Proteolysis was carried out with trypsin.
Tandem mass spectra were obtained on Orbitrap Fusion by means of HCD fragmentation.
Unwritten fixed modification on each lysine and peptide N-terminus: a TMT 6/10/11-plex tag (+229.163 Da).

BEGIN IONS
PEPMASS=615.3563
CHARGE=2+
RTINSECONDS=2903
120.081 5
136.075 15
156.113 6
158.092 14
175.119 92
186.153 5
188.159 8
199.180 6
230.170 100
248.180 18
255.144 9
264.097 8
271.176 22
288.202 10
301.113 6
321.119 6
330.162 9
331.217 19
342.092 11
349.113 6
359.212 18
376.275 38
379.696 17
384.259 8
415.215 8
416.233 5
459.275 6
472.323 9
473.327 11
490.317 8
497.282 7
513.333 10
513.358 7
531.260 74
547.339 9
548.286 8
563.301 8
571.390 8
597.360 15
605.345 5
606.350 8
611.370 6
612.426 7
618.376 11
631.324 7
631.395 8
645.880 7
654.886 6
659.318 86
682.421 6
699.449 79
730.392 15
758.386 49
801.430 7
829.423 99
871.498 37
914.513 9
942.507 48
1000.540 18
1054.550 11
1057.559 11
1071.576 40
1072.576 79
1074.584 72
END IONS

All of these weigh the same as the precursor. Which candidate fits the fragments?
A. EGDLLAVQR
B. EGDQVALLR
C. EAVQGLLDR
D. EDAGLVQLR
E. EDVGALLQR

Answer B: EGDQVALLR. Matched b and y ions stand at 6 for A, 13 for B, 3 for C, 5 for D and 3 for E.

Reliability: near certain, 99%
Fragment ions: {"175.119": "y1", "288.202": "y2", "472.323": "y4", "571.390": "y5", "699.449": "y6", "871.498": "y8", "359.212": "b1", "416.233": "b2", "531.260": "b3", "659.318": "b4", "758.386": "b5", "829.423": "b6", "942.507": "b7", "158.092": "y1-NH3", "271.176": "y2-NH3", "384.259": "y3-NH3", "682.421": "y6-NH3", "331.217": "a1", "631.324": "a4", "730.392": "a5", "801.430": "a6", "914.513": "a7", "606.350": "precursor-H2O++", "301.113": "int(GDQ)", "230.170": "cleaved tag"}